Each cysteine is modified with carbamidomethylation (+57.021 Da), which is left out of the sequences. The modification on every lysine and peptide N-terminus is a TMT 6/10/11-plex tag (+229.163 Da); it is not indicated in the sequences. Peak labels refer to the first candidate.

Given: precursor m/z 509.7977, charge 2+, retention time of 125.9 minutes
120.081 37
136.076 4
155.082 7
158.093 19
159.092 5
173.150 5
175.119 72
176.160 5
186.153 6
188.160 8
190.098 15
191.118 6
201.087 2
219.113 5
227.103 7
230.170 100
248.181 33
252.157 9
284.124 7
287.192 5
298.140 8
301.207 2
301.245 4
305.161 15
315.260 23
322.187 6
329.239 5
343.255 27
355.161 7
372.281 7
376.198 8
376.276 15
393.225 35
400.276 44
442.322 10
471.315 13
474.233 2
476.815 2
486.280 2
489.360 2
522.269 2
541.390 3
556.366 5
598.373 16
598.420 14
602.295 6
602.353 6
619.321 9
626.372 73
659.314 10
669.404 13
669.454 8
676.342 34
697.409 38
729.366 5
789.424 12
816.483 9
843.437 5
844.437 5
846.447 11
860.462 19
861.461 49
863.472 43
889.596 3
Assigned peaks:
175.119  y1
322.187  y2
393.225  y3
522.269  y4
619.321  y5
676.342  y6
343.255  b1
400.276  b2
626.372  b4
697.409  b5
158.093  y1-NH3
305.161  y2-NH3
376.198  y3-NH3
602.295  y5-NH3
659.314  y6-NH3
315.260  a1
372.281  a2
598.373  a4
155.082  int GP
191.118  int AF-CO
201.087  int EA
219.113  int AF
227.103  int PE
284.124  int GPE
298.140  int PEA
355.161  int GPEA
120.081  Imm-F
230.170  cleaved tag
Candidate: LGPEAFR
Certainty: very high, 99%
Calculated monoisotopic mass: 1017.5810 Da
Protein match: Mannosyl-oligosaccharide 1,2-alpha-mannosidase IA (MAN1A1, P33908)
Measured neutral mass: 1017.581 Da
Order taken from the database: none

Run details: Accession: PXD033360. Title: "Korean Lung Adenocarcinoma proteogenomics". The sample under study is from Homo sapiens. The sample: material: lung tissue; clinical group: never-smoker lung adenocarcinoma without EGFR or ALK alteration; extract: tryptic peptides, high-pH reversed-phase fraction, global proteome; fraction: 24. Enzyme: trypsin. Instrument used: Q Exactive. Fragmentation used: HCD.